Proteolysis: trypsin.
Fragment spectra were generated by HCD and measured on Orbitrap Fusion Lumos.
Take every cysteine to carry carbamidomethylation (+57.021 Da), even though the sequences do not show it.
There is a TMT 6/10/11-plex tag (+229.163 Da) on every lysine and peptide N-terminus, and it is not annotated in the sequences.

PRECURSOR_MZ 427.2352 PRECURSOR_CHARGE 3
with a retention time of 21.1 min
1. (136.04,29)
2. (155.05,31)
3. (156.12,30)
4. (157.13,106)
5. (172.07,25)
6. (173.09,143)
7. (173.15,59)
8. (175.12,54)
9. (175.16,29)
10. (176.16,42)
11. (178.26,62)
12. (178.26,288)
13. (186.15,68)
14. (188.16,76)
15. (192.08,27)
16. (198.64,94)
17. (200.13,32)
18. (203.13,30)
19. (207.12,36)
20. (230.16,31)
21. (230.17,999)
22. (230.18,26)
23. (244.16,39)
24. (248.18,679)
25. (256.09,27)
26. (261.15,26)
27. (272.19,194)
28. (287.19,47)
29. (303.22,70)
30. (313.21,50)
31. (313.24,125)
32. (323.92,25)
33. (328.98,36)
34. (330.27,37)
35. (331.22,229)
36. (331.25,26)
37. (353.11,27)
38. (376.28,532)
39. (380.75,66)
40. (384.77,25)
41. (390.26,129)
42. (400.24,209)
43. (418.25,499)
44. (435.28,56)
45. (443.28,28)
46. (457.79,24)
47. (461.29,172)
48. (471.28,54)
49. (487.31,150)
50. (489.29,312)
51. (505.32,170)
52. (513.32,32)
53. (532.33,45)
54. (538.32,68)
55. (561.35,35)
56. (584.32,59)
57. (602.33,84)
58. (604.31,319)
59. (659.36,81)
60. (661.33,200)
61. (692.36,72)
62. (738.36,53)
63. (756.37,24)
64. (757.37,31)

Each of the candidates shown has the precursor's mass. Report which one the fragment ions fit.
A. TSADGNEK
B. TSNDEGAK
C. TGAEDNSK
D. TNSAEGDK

Option: A; peptide: TSADGNEK.

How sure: 0.99
Marked peaks: internal GN = 172.07; intact tag = 230.17; y2-H2O++ = 244.16; a1 = 303.22; b1 = 331.22; y1 = 376.28; a2 = 390.26; b2-H2O = 400.24; b2 = 418.25; a3 = 461.29; b3-H2O = 471.28; y2-H2O = 487.31; b3 = 489.29; y2 = 505.32; y3-NH3 = 602.33; b4 = 604.31; y4-NH3 = 659.36; b5 = 661.33; b6-H2O = 757.37